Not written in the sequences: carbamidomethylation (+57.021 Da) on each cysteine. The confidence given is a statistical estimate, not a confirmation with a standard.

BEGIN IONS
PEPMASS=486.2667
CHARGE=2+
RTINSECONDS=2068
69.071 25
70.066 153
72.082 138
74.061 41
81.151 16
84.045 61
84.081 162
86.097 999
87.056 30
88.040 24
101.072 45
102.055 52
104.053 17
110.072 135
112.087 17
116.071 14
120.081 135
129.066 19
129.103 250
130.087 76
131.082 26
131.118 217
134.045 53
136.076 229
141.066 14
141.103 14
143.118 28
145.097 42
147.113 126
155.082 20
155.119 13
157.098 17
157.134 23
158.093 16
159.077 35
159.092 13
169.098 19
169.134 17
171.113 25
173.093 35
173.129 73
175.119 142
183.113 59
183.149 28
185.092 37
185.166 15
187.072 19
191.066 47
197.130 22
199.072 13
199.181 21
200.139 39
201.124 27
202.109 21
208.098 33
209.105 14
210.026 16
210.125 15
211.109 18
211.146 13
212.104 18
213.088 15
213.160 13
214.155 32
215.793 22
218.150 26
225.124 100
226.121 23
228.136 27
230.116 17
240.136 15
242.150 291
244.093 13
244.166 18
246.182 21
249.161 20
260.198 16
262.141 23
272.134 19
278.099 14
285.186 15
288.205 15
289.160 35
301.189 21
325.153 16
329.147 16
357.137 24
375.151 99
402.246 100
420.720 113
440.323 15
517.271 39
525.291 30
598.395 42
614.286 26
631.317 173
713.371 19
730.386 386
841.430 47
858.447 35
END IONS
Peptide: IQVNDLNR (confidence 99%)
Formula: C40H70N14O14; Precursor mass error: -0.8 ppm; Bonds covered: 7 of 7; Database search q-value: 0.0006; Protein's organism: Ectocarpus siliculosus; Neutral mass: 970.519 Da
Ion assignments:
- 175.12: y(1)
- 289.16: y(2)
- 402.25: y(3)
- 517.27: y(4)
- 631.32: y(5)
- 730.39: y(6)
- 858.45: y(7)
- 242.15: b(2)
- 158.09: y(1)-17
- 272.13: y(2)-17
- 614.29: y(5)-17
- 420.72: y(7)-18^2
- 225.12: b(2)-17
- 214.16: a(2)
- 200.14: QV-28 internal
- 228.14: QV internal
- 329.15: VND internal
- 72.08: imm. V
- 84.05: imm. Q-17
- 86.10: imm. L/I
- 87.06: imm. N
- 88.04: imm. D
- 101.07: imm. Q
- 112.09: imm. R-17

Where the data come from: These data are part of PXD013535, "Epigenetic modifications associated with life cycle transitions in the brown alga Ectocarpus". Species: Ectocarpus siliculosus. The digesting enzyme was trypsin. MS2 spectra: HCD, acquired on Q Exactive HF-X.